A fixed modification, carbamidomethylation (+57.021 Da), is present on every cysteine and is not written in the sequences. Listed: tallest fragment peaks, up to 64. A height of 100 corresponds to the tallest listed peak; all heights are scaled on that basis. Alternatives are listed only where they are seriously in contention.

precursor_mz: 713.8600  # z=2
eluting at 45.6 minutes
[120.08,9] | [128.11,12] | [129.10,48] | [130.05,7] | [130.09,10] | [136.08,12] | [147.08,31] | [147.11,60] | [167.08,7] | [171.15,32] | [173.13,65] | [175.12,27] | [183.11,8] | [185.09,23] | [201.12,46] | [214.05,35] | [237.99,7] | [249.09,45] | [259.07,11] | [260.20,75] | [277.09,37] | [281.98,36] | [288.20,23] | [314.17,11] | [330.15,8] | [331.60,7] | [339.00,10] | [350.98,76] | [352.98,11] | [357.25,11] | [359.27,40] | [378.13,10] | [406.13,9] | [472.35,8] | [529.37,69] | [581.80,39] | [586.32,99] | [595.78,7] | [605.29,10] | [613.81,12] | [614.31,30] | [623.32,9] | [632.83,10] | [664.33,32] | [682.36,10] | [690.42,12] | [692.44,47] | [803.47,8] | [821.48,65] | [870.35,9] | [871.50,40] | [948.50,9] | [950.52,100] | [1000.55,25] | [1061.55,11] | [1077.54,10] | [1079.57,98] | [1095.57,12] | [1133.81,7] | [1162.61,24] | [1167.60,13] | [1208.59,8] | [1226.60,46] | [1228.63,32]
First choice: VTM[Oxidation]EEEYGLVLK
Reliability: 99%
Other possibilities: none in contention
Theoretical neutral mass: 1425.7061 Da | Precursor mass error: -0.5 ppm | Protein: Cerebellar degeneration-related protein 2 (CDR2, Q01850)
Peak assignments:
mz,ion
129.10,y1-H2O
130.09,y1-NH3
136.08,immonium Y
147.11,y1
173.13,a2
183.11,b2-H2O
201.12,b2
249.09,internal TM[Oxidation]
259.07,internal M[Oxidation]E-H2O
260.20,y2
277.09,internal M[Oxidation]E
330.15,b3-H2O
359.27,y3
378.13,internal TM[Oxidation]E
472.35,y4
529.37,y5
581.80,y10-CH4SO++
605.29,y10-NH3++
613.81,y10++
664.33,y11++
692.44,y6
803.47,y7-H2O
821.48,y7
950.52,y8
1061.55,y9-H2O
1079.57,y9
1162.61,y10-CH4SO
1208.59,y10-H2O
1226.60,y10

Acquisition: This one is from Homo sapiens. Digestion protease: trypsin. Dissociation method: HCD.